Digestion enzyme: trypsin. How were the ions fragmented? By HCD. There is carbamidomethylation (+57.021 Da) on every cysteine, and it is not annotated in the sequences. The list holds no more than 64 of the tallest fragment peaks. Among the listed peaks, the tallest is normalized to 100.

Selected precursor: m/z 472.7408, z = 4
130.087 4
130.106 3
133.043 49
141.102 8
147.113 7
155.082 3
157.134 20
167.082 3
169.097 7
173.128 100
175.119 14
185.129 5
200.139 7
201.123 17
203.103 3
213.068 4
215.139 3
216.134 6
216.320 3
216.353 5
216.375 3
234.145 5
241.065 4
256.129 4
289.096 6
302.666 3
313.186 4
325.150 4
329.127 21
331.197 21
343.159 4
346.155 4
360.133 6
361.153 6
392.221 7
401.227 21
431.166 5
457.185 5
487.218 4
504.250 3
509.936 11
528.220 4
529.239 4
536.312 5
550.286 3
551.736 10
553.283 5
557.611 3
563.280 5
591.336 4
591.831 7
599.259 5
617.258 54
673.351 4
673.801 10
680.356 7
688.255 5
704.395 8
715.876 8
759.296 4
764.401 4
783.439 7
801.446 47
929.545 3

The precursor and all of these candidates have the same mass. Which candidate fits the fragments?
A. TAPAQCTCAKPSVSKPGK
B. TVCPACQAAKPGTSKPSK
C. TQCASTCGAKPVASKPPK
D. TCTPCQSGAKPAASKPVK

Answer: B (TVCPACQAAKPGTSKPSK).

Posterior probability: 0.99
Labelled peaks:
  130.087 y1-NH3+
  133.043 imm C(cam)
  141.102 int(PA-CO)
  147.113 y1+
  155.082 int(PG)
  169.097 int(PA)
  173.128 a2+
  200.139 int(AK)
  201.123 b2+
  216.134 y2-H2O+
  234.145 y2+
  256.129 int(PGT)
  289.096 int(CQ)
  313.186 y3-H2O+
  329.127 int(CPA)
  331.197 y3+
  343.159 int(PGTS)
  360.133 int(ACQ)
  361.153 b3+
  392.221 y8-H2O++
  401.227 y8++
  457.185 int(PACQ)
  509.936 y15+++
  528.220 int(PACQA)
  529.239 b5+
  536.312 y11++
  563.280 y16+++
  591.336 y12-H2O++
  591.831 y12-NH3++
  599.259 int(PACQAA)
  680.356 y13++
  704.395 y7+
  715.876 y14++
  764.401 y15++
  783.439 y8-H2O+
  801.446 y8+
  929.545 y9+